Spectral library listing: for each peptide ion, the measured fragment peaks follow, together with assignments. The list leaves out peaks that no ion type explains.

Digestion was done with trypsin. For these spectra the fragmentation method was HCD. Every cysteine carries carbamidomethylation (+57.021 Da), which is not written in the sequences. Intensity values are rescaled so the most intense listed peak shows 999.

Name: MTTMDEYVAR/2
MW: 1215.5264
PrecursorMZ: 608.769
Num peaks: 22
175.120 255 y1
185.092 63 TT-H2O internal
203.102 39 TT internal
205.101 496 a2
215.085 275 b2-H2O
217.081 25 DE-CO internal
229.132 28 y2-NH3
233.095 162 b2
245.076 23 DE internal
246.157 108 y2
247.076 33 MD internal
316.133 246 b3-H2O
334.145 47 b3
345.224 84 y3
348.123 36 TMD internal
508.288 320 y4
619.323 37 y5-H2O
637.329 469 y5
752.358 850 y6
883.397 504 y7
984.446 999 y8
1085.497 366 y9
Probability: 99%

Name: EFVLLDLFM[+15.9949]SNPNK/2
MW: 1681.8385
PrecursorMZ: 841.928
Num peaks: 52
147.113 25 y1
185.165 92 VL-CO internal
199.180 67 LL-CO internal
201.124 20 LD-CO internal
212.103 85 NP internal
213.160 81 VL internal
219.149 29 FV-CO internal
227.176 53 LL internal
229.119 30 LD internal
235.075 18 M[+15.9949]S internal
244.129 21 y2-NH3
247.145 32 FV internal
249.124 701 a2
259.108 172 b2-H2O
261.157 66 y2
277.119 999 b2
295.113 27 FM[+15.9949] internal
340.199 59 y3-H2O
341.184 95 y3-NH3
342.204 167 LLD internal
349.121 17 M[+15.9949]SN internal
358.175 266 b3-H2O
358.210 426 y3
360.227 25 FVL internal
376.187 673 b3
408.195 18 LFM[+15.9949] internal
441.274 23 VLLD internal
455.227 68 y4-NH3
455.288 30 LLDL internal
461.277 75 a4
471.260 143 b4-H2O
472.257 169 y4
489.272 155 b4
496.188 23 FM[+15.9949]SN internal
523.224 63 DLFM[+15.9949] internal
559.285 193 y5
584.343 16 b5-H2O
642.318 124 y6-CH4SO
699.369 20 b6-H2O
706.318 191 y6
717.387 68 b6
789.392 179 y7-CH4SO
853.389 284 y7
902.471 149 y8-CH4SO
966.468 212 y8
1017.500 429 y9-CH4SO
1081.499 555 y9
1130.583 290 y10-CH4SO
1194.585 399 y10
1243.672 242 y11-CH4SO
1307.669 201 y11
1406.720 30 y12
Probability: 99%